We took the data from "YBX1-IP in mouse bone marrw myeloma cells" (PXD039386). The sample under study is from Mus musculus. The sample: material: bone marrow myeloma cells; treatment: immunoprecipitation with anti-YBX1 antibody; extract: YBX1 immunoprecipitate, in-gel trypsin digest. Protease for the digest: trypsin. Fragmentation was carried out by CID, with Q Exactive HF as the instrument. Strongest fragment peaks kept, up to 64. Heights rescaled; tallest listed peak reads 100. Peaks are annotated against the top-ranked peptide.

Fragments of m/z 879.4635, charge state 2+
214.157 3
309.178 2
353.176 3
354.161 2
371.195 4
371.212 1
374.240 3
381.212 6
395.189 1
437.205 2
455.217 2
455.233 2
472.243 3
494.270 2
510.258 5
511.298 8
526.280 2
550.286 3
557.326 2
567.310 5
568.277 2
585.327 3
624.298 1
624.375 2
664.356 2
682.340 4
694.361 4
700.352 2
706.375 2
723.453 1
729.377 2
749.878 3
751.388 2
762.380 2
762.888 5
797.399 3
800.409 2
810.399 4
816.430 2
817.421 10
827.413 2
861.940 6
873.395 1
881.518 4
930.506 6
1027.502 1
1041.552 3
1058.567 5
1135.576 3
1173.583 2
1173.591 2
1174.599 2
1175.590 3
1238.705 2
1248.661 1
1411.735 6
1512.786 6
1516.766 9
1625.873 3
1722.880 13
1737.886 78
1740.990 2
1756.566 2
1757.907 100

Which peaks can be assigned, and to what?
381.212 y3 +YAK, 510.258 y4 +E, 817.421 y6 +H[Carbamidomethyl]L, 930.506 y7 +L, 1058.567 y8 +Q, 1173.591 y9 +D, 694.361 y11^2 +TI, 1516.766 y12 +E, 371.195 b3 +QLE, 472.243 b4 +T, 585.327 b5 +I, 700.352 b6 +D, 1135.576 b9 +QLH[Carbamidomethyl], 1248.661 b10 +L, 749.878 y12-18^2, 455.217 b4-17, 567.310 b5-18, 682.340 b6-18, 810.399 b7-18, 762.380 b12-17^2, 797.399 b13-18^2, 214.157 a2, 557.326 a5, 1757.907 precursor, 1174.599 y9 M+1

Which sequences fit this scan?
- QLETIDQLH[Carbamidomethyl]LEYAK, 0.90

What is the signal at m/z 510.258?
At m/z 510.258 the ion is y4, which denotes the last 4 residues (EYAK), charge 1+.